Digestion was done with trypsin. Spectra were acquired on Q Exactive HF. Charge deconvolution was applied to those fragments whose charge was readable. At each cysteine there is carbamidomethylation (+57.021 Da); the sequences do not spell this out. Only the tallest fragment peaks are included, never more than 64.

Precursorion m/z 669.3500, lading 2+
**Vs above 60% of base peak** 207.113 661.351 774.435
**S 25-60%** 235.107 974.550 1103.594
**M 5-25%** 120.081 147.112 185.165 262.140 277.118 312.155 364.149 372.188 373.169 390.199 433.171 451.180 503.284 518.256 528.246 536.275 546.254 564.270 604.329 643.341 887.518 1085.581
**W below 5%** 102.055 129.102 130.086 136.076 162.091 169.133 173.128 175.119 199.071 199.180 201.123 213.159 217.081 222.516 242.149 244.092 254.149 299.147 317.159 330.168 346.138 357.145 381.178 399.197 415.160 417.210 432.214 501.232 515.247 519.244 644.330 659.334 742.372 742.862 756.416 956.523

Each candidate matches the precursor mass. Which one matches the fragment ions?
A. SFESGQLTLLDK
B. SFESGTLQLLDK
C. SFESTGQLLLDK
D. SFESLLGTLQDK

Answer: D, SFESLLGTLQDK.

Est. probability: 0.99
Interpreted peaks:
147.112 y1
262.140 y2
390.199 y3
503.284 y4
604.329 y5
661.351 y6
774.435 y7
887.518 y8
974.550 y9
1103.594 y10
235.107 b2
364.149 b3
451.180 b4
564.270 b5
129.102 y1-H2O
130.086 y1-NH3
372.188 y3-H2O
373.169 y3-NH3
643.341 y6-H2O
644.330 y6-NH3
1085.581 y10-H2O
346.138 b3-H2O
433.171 b4-H2O
546.254 b5-H2O
659.334 b6-H2O
207.113 a2
536.275 a5
173.128 internal SL-CO
199.071 internal ES-H2O
201.123 internal SL
217.081 internal ES
242.149 internal LQ
244.092 internal QD
277.118 internal FE
312.155 internal ESL-H2O
330.168 internal ESL
102.055 immonium E
120.081 immonium F